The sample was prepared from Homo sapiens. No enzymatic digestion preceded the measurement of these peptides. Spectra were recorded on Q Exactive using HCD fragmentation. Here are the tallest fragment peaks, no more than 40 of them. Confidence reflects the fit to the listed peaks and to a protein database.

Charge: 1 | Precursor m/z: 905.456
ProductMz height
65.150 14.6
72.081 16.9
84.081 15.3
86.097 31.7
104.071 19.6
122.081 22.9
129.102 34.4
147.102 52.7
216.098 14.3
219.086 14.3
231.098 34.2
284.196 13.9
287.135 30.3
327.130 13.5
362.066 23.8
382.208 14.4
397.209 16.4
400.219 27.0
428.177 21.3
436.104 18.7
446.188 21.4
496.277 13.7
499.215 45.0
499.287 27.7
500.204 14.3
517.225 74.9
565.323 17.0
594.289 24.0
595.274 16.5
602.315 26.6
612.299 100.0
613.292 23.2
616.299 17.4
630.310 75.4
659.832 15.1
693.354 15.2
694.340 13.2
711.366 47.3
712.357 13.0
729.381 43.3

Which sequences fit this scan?
TESQALVSA
Probability correct: 99%

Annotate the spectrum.
| m/z | ion |
|---|---|
| 72.081 | V immonium |
| 86.097 | L/I immonium |
| 216.098 | int SQ |
| 231.098 | b2 |
| 284.196 | int ALV |
| 287.135 | int SQA |
| 400.219 | int SQAL |
| 428.177 | b4-H2O |
| 446.188 | b4 |
| 499.215 | b5-H2O |
| 500.204 | b5-NH3 |
| 517.225 | b5 |
| 602.315 | a6 |
| 612.299 | b6-H2O |
| 630.310 | b6 |
| 711.366 | b7-H2O |
| 712.357 | b7-NH3 |
| 729.381 | b7 |

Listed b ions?
b2, b4, b5, b6 and b7.

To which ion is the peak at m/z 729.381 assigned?
m/z 729.381, ion b7, the first 7 residues (TESQALV), charge 1+.